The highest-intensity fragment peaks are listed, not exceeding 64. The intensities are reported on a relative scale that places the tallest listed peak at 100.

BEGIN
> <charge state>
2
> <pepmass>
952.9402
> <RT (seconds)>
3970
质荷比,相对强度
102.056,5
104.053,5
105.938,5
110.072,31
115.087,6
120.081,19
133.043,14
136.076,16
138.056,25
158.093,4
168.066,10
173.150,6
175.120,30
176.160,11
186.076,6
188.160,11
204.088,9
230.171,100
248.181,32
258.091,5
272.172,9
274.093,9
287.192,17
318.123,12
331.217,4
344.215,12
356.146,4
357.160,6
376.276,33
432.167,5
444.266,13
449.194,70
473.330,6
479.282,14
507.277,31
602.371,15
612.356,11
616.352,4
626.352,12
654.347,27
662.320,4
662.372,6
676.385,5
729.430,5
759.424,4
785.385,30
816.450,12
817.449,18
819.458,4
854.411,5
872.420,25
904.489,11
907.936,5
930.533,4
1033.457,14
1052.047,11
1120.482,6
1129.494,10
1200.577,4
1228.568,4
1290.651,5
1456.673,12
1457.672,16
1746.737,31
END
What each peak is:
* 104.053 = immonium M
* 120.081 = immonium F
* 133.043 = immonium C(cam)
* 136.076 = immonium Y
* 158.093 = y1-NH3
* 175.120 = y1
* 230.171 = cleaved tag
* 258.091 = internal PC(cam)
* 287.192 = b1
* 318.123 = y2-NH3
* 344.215 = b2
* 357.160 = internal PC(cam)V
* 432.167 = y3-NH3
* 449.194 = y3
* 479.282 = a3
* 507.277 = b3
* 626.352 = a4
* 654.347 = b4
* 785.385 = b5
* 854.411 = b6-H2O
* 872.420 = b6
* 1033.457 = y8
* 1120.482 = y9
* 1129.494 = b8
* 1200.577 = a9
* 1228.568 = b9
* 1456.673 = b11
* 1457.672 = b11 13C
Possible identities:
#1 (tmt)-GGYFMSPC(cam)VLDNC(cam)R - 99%
Formula: C78[13C]4H126N21[15N]O24S3
Precursor mass error: +4.0 ppm
Matched intensity: 57%
Cleavages seen: 10 of 13
From protein: Aldehyde dehydrogenase 9 family, member A1a, tandem duplicate 2 (ALDH9A1, A0A669F8H2)
Species: Oreochromis niloticus
Observed mass: 1903.866 Da
Residues the ladder does not order: P7-C8, L10-D11, N12-C13

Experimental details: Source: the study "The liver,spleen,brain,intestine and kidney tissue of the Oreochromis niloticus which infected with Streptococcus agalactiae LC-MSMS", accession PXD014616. Origin (species): Oreochromis niloticus niloticus. Sample details: fraction: 5. Digestion protease: trypsin. Instrument and fragmentation method: Q Exactive, HCD.